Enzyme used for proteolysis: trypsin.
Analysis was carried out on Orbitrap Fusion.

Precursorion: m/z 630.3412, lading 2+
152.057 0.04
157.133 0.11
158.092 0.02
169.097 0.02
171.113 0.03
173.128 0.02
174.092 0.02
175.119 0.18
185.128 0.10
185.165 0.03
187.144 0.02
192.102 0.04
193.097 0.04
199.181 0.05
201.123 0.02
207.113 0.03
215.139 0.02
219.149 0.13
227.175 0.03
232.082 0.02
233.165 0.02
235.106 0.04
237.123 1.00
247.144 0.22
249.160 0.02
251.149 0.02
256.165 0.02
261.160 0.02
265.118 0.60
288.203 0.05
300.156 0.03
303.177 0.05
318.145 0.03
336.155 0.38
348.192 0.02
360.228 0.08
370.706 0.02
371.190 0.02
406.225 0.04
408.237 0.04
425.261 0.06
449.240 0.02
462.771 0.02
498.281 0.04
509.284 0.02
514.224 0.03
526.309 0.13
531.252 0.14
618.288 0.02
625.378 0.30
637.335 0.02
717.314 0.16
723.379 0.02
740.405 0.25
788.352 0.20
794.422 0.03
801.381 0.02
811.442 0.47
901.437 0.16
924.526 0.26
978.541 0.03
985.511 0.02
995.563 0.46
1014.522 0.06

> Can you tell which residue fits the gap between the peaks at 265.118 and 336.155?
The gap equals 71.037 and corresponds to alanine (A), which has a residue mass of 71.037.

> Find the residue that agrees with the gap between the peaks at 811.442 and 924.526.
A residue mass of 113.084, that of leucine or isoleucine (L/I), matches the observed gap of 113.084.

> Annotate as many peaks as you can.
175.119 -> y1 +R; 288.203 -> y2 +L; 425.261 -> y3 +H; 526.309 -> y4 +T; 625.378 -> y5 +V; 740.405 -> y6 +D; 370.706 -> y6^2; 811.442 -> y7 +A; 406.225 -> y7^2; 924.526 -> y8 +L; 462.771 -> y8^2; 995.563 -> y9 +A; 498.281 -> y9^2; 265.118 -> b2 +TY; 336.155 -> b3 +A; 449.240 -> b4 +L; 158.092 -> y1-17; 408.237 -> y3-17; 509.284 -> y4-17; 723.379 -> y6-17; 794.422 -> y7-17; 978.541 -> y9-17; 318.145 -> b3-18; 237.123 -> a2; 157.133 -> AL-28 internal; 173.128 -> VT-28 internal; 185.128 -> AL internal; 201.123 -> VT internal; 207.113 -> YA-28 internal; 235.106 -> YA internal; 251.149 -> HL internal; 256.165 -> ALA internal; 300.156 -> LAD internal; 348.192 -> YAL internal; 371.190 -> ALAD internal

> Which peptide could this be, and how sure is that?
- TYALADVTHLR (prob. 0.99)

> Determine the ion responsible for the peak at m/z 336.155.
The ion b3 accounts for m/z 336.155: the first 3 residues (TYA), charge 1+.

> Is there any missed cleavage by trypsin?
None were missed.